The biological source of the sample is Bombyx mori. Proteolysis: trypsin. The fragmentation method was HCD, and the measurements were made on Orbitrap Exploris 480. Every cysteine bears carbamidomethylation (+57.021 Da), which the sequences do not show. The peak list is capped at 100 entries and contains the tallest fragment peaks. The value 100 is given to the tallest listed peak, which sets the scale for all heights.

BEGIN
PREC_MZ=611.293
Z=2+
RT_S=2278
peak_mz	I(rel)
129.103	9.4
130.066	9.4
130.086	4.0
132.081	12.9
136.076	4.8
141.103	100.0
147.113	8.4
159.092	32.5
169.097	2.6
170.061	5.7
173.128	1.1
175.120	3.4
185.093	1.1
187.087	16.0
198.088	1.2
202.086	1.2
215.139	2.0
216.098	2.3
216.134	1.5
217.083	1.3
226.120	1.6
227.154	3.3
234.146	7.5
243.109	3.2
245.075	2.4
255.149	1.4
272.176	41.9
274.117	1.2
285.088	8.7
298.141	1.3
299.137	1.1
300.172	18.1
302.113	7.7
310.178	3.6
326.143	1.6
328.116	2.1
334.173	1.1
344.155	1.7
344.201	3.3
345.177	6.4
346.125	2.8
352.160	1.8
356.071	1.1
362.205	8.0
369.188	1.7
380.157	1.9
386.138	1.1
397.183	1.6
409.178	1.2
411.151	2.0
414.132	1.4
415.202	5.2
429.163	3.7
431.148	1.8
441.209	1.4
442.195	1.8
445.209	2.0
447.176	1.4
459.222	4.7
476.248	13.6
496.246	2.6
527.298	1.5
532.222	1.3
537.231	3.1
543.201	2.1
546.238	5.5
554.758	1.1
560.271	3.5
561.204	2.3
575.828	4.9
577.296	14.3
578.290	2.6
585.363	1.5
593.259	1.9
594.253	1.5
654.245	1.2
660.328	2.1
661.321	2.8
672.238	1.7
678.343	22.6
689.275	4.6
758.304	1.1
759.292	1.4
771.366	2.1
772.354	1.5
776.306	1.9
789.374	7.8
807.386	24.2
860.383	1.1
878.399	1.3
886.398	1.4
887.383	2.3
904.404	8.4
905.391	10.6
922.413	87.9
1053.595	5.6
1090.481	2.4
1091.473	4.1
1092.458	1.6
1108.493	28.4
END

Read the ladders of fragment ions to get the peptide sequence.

The precursor is at m/z 611.293, its charge is 2+, and its neutral mass is 1220.571 Da.

The y ladder begins at 19.018 (water plus a proton) and is read from the C-terminus:
y1 147.113: +128.095 = K
y2 234.146: +87.033 = S
y3 362.205: +128.059 = Q
y4 476.248: +114.043 = N
y5 577.296: +101.048 = T
y6 678.343: +101.047 = T
y7 807.386: +129.043 = E
y8 922.413: +115.027 = D
y9 1108.493: +186.080 = W
The whole peptide (MH+) lies 113.09 above the last y ion, matching L/I

We read the b series from the N-terminus, starting from a proton (1.007):
b2 300.172: +299.165 = a gap that may be L/I + W (this step gives no order)
b3 415.202: +115.030 = D
b 860.383: +445.181 = a gap of unknown composition
From the final b ion to the whole peptide (MH+ minus water): 343.19 = a gap of unknown composition

The match is the peptide IWDETTNQSK. Its calculated mass is 1220.567 Da. The masses do not tell L from I, so that choice is not read from the ladders.

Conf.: secure
Matched peaks: y8 = 922.413 | a2 = 272.176 | immonium W = 159.092 | y9 = 1108.493 | y7 = 807.386 | y6 = 678.343 | b2 = 300.172 | y5 = 577.296 | y4 = 476.248 | y8-NH3 = 905.391 | y1-H2O = 129.103 | y8-H2O = 904.404 | y1 = 147.113 | y3 = 362.205 | y7-H2O = 789.374 | int WD = 302.113 | y2 = 234.146 | y3-NH3 = 345.177 | y9-NH3 2+ = 546.238 | b3 = 415.202 | y4-NH3 = 459.222 | y9-NH3 = 1091.473 | y1-NH3 = 130.086 | y5-NH3 = 560.271 | int NQ = 243.109 | int DET = 346.125 | y6-NH3 = 661.321 | y9-H2O = 1090.481 | int DE = 245.075 | int TN = 216.098 | y6-H2O = 660.328 | int DET-H2O = 328.116 | int TTNQ = 445.209 | int TNQ = 344.155 | y2-H2O = 216.134 | int DETT = 447.176 | int DE-CO = 217.083 | int TN-H2O = 198.088 | int WD-CO = 274.117 | b7 = 860.383